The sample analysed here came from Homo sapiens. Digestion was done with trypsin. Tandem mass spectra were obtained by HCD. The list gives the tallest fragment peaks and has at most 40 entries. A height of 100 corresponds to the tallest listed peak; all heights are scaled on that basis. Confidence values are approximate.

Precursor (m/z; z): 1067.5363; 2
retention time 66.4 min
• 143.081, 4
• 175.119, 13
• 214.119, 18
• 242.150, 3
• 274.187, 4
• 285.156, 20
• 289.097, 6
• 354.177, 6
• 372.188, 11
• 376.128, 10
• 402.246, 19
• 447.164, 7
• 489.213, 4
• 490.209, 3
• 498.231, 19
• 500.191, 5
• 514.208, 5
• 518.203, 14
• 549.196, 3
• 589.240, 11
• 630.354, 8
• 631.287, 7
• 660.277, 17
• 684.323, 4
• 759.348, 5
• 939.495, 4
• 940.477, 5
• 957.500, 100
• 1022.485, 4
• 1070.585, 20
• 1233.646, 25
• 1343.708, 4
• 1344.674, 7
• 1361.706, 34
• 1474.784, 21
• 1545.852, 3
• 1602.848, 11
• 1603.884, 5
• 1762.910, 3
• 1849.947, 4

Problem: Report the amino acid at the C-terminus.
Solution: Arginine (R)

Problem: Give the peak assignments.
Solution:
175.119,y1 +R
274.187,y2 +V
402.246,y3 +Q
630.354,y5 +LD
957.500,y8 +PTE
1070.585,y9 +I
1233.646,y10 +Y
1361.706,y11 +Q
1474.784,y12 +I
1602.848,y14 +GA
143.081,b1 +[Carbamyl]-V
214.119,b2 +A
285.156,b3 +A
372.188,b4 +S
589.240,b6 +C[Carbamidomethyl]G
660.277,b7 +A
939.495,y8-H2O
940.477,y8-NH3
1344.674,y11-NH3
354.177,b4-H2O
514.208,b5-H2O
242.150,internal-IQ
289.097,internal-C[Carbamidomethyl]GA
376.128,internal-ASC[Carbamidomethyl]G
684.323,internal-PTELDQ

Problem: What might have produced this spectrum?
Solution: [Carbamyl]-VAASC[Carbamidomethyl]GAIQYIPTELDQVR
Certainty: 0.99
Competing matches: none